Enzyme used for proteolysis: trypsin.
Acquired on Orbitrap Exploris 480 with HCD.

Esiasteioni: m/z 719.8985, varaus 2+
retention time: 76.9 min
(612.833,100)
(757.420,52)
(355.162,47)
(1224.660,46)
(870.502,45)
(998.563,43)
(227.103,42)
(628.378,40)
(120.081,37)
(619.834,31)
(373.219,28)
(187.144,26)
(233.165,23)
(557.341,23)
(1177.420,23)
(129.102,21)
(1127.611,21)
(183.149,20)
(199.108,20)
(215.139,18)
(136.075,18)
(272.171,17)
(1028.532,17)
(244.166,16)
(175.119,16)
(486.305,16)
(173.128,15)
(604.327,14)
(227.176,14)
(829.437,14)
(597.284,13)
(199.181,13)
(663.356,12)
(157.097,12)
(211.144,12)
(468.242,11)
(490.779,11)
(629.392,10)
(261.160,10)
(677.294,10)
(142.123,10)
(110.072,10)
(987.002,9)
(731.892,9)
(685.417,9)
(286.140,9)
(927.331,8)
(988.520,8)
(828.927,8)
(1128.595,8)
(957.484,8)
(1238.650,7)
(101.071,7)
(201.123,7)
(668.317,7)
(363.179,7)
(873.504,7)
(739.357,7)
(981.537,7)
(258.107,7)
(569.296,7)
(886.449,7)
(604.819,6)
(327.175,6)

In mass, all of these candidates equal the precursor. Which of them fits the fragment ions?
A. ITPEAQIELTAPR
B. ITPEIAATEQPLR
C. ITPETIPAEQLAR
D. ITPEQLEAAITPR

Pick D, ITPEQLEAAITPR. In terms of matched b and y ions, the counts are 9 for A, 7 for B, 7 for C and 15 for D.

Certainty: firm
Peak annotations:
- Imm-Q, 101.071
- y(1), 175.119
- a(2), 187.144
- int TP, 199.108
- b(2), 215.139
- int PE, 227.103
- int EQ, 258.107
- y(2), 272.171
- int PEQ, 355.162
- y(3), 373.219
- int PEQL, 468.242
- y(4), 486.305
- y(9)-H2O(2+), 490.779
- y(5), 557.341
- b(5), 569.296
- int PEQLE, 597.284
- y(11)(2+), 612.833
- y(6), 628.378
- y(12)(2+), 663.356
- y(7), 757.420
- y(8), 870.502
- y(9)-NH3, 981.537
- y(9), 998.563
- y(10), 1127.611
- y(11), 1224.660